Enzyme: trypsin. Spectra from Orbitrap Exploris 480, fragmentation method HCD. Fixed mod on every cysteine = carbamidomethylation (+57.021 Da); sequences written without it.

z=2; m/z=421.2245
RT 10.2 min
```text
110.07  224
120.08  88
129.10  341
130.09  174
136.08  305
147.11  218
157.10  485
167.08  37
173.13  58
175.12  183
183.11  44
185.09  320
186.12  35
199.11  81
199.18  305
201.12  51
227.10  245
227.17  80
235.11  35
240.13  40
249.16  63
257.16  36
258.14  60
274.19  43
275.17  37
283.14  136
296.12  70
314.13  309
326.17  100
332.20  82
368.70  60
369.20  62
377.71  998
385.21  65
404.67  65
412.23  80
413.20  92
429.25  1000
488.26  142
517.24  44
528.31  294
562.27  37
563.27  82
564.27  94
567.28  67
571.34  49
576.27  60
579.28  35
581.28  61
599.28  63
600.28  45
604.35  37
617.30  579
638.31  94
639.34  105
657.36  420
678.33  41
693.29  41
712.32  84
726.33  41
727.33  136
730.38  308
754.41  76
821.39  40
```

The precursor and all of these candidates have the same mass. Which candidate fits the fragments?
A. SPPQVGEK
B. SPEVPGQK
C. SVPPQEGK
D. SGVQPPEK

B

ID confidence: almost certain
Peaks accounted for: 147.11 (y1); 275.17 (y2); 332.20 (y3); 429.25 (y4); 528.31 (y5); 657.36 (y6); 754.41 (y7); 377.71 (y7²⁺); 185.09 (b2); 314.13 (b3); 413.20 (b4); 567.28 (b6); 129.10 (y1-H2O); 130.09 (y1-NH3); 257.16 (y2-H2O); 258.14 (y2-NH3); 368.70 (y7-H2O²⁺); 167.08 (b2-H2O); 296.12 (b3-H2O); 157.10 (a2); 385.21 (a4); 199.11 (int(PE-CO)); 227.10 (int(PE)); 283.14 (int(PGQ)); 326.17 (int(PEV))